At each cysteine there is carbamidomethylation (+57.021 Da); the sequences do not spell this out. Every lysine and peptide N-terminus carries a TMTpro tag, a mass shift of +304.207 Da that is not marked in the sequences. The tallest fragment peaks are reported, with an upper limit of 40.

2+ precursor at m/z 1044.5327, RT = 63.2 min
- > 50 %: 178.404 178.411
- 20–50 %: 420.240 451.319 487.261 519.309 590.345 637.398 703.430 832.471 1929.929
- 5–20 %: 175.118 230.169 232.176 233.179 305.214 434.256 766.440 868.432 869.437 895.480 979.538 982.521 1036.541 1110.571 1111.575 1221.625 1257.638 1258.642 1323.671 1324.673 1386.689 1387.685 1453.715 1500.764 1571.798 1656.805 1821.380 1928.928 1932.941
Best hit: ETAFDILQYSEPQSR (confidence 90%)
Molecular formula: C86[13C]7H143N21[15N]2O31
Calculated mass: 2087.0496 Da
Backbone bonds with an ion: 4 of 14
Species: Homo sapiens
Precursor neutral mass: 2087.051 Da
Assigned peaks: 487.261 (y4), 305.214 (intact tag), 434.256 (b1), 868.432 (b5), 175.118 (y1)

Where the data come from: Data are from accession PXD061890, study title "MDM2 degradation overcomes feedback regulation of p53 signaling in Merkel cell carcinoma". The specimen is from Homo sapiens. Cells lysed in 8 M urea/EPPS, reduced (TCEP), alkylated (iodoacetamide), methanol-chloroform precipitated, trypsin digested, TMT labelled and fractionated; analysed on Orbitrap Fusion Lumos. The protease here was trypsin. Instrument used: Orbitrap Fusion Lumos. Fragmentation used: HCD.